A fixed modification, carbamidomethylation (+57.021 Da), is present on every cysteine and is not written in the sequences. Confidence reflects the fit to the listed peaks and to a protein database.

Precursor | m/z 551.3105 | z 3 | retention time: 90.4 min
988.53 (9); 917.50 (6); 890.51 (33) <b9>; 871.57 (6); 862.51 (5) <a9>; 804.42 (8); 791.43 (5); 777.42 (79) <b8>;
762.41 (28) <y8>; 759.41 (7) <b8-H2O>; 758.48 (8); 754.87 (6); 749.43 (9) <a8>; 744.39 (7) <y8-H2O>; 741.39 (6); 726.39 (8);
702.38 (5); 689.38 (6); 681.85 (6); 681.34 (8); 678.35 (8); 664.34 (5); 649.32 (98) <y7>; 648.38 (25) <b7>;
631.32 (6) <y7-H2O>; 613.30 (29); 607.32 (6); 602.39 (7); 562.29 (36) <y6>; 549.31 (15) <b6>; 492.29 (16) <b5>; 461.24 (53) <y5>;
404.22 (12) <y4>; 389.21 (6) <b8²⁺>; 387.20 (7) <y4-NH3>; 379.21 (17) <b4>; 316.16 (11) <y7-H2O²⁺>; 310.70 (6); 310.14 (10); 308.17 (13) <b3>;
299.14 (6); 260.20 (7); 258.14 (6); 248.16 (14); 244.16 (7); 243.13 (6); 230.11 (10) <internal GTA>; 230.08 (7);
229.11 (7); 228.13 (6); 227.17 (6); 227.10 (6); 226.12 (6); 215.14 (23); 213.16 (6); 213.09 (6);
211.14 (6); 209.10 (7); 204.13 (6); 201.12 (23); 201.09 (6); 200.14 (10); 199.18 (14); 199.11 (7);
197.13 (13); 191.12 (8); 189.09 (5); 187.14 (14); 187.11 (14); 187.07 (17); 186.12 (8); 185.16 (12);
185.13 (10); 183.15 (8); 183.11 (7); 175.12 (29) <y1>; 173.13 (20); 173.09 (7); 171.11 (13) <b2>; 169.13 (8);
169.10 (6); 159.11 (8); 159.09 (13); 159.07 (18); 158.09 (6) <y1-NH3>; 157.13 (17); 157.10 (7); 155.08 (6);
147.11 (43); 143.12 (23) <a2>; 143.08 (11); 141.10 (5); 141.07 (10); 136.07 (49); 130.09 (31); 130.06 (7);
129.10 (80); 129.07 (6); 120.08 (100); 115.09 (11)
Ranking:
#1 GLHALGVEILSTGGTAR (confidence 0.99)
Theoretical neutral mass: 1650.9053 Da
Precursor error: +2.6 ppm
Share of listed intensity explained: 38%
Bond coverage: 13 of 16
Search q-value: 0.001
Precursor neutral mass: 1650.910 Da
Residues the ladder does not order: G1-L2, G14-A16

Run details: For digestion, trypsin was used. Data were collected with HCD fragmentation on Q Exactive Plus.